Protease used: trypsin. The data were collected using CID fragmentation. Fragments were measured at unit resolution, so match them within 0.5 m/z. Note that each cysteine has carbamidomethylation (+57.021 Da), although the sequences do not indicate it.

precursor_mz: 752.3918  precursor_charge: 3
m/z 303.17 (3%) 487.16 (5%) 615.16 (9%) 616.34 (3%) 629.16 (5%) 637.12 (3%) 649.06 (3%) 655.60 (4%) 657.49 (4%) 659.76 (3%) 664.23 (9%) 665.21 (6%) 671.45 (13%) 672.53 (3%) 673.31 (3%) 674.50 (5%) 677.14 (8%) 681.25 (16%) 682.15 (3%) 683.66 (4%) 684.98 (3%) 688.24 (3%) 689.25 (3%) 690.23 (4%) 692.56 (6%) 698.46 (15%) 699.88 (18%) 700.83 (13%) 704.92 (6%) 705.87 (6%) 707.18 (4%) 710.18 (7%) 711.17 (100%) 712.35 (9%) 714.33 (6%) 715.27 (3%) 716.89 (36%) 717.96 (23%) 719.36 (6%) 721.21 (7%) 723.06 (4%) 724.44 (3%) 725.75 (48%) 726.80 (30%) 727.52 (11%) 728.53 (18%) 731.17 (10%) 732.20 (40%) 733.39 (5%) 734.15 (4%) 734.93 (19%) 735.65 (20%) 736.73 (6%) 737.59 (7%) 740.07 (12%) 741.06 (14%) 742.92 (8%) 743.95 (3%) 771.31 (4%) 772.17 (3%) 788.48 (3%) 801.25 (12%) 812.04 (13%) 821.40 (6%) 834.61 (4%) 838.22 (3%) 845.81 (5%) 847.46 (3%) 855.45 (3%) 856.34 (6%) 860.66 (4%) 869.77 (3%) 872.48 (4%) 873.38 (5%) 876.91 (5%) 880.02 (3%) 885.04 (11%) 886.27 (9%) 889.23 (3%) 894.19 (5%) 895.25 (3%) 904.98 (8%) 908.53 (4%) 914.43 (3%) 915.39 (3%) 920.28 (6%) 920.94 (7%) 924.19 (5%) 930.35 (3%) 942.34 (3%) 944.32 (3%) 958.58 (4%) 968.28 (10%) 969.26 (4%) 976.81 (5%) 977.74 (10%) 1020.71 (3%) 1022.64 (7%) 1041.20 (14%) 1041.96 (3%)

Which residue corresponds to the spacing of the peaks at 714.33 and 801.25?
With a residue mass of 87.03, serine (S) matches the gap of 86.92.

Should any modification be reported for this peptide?
No, there is none to report.

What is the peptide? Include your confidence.
* CRALNAADPGSDLLSVQALQR, 95%

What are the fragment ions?
1041.20 = b20^2+; 741.06 = y14-18^2+; 812.04 = b16-18^2+ or y16-18^2+; 671.45 = b13^2+; 801.25 = y7; 885.04 = b17^2+; 968.28 = b19-18^2+; 714.33 = y6; 872.48 = b8; 303.17 = y2; 715.27 = y6 13C

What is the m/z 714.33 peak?
m/z 714.33: y6, the last 6 residues (VQALQR), charge 1+.